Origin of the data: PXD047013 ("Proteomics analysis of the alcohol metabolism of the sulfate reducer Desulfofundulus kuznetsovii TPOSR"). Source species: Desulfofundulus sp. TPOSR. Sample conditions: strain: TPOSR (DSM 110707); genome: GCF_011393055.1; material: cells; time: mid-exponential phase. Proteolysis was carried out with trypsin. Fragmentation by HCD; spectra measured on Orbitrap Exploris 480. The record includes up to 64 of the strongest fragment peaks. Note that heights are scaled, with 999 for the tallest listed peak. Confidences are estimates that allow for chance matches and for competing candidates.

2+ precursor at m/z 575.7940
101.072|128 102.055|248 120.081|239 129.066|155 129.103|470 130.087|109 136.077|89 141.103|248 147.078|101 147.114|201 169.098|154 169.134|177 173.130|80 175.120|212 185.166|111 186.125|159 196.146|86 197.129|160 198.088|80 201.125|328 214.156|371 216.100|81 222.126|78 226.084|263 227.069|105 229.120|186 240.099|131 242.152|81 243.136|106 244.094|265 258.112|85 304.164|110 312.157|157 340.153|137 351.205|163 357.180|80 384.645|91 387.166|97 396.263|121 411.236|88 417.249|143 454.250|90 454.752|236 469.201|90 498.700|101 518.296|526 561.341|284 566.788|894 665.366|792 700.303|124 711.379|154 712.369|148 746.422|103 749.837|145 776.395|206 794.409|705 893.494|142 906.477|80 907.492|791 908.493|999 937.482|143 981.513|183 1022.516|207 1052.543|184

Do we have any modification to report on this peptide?
Modifications to report: none.

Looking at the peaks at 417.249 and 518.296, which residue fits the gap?
Taking the difference yields 101.047, in agreement with threonine (T), residue mass 101.048.

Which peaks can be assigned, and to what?
y1: 175.120
y2: 304.164
y3: 417.249
y4: 518.296
y5: 665.366
y6: 794.409
y7: 907.492
y7²⁺: 454.250
y8: 1022.516
b2: 244.094
b3: 357.180
y6-H2O: 776.395
b2-H2O: 226.084
b2-NH3: 227.069
b3-NH3: 340.153
b4-NH3: 469.201
a1: 101.072
a2: 216.100
precursor-H2O²⁺: 566.788
internal DI-CO: 201.125
internal DI: 229.120
internal IE: 243.136
immonium E: 102.055
immonium F: 120.081

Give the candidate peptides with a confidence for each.
QDIEFTIER
Estimated probability: 99%

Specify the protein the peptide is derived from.
Pyruvate, phosphate dikinase (GFC01_02845, A0A6N7INL0, Desulfofundulus thermobenzoicus), residues 320 to 328; number of other genes with the same peptide: 1.

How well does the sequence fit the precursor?
Calculated m/z 575.7906 implies an error of +5.9 ppm.

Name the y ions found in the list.
y1, y2, y3, y4, y5, y6, y7 and y8.